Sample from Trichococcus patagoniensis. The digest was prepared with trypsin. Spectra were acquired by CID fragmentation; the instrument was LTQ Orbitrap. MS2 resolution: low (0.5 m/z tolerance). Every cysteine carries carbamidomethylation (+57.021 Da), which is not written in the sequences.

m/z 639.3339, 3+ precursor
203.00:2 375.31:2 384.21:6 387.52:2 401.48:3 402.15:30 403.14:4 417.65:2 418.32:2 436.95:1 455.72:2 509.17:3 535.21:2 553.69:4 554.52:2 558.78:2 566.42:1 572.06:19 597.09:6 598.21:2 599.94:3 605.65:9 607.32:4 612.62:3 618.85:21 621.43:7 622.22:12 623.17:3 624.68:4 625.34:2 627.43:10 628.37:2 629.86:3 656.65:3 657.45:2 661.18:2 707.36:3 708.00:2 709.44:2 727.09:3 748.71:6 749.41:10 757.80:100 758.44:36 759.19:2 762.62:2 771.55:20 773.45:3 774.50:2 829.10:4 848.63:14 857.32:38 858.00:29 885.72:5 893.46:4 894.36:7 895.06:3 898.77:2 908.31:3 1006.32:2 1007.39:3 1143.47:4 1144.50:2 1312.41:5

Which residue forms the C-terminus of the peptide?
That is lysine (K).

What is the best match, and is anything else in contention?
TTGDGYKGLLHKQDPTGK [99%]

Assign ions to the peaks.
y4 (402.15), y7 (773.45), y8(2+) (455.72), y14(2+) (771.55), y15(2+) (829.10), y17(3+) (605.65), b2 (203.00), b11 (1143.47), b14(2+) (757.80), b17(2+) (885.72), y4-18 (384.21), y16(3+) or b11(2+) (572.06), b12-18(2+) or y6-18 (627.43), y16-18(2+) or b16-17(2+) (848.63), y16(2+) or b16(2+) (857.32), y4 isotope (403.14), b11 isotope (1144.50)

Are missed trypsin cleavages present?
The number of missed sites is 2: after K7 and K12.

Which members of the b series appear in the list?
b2, b11, b14 and b17.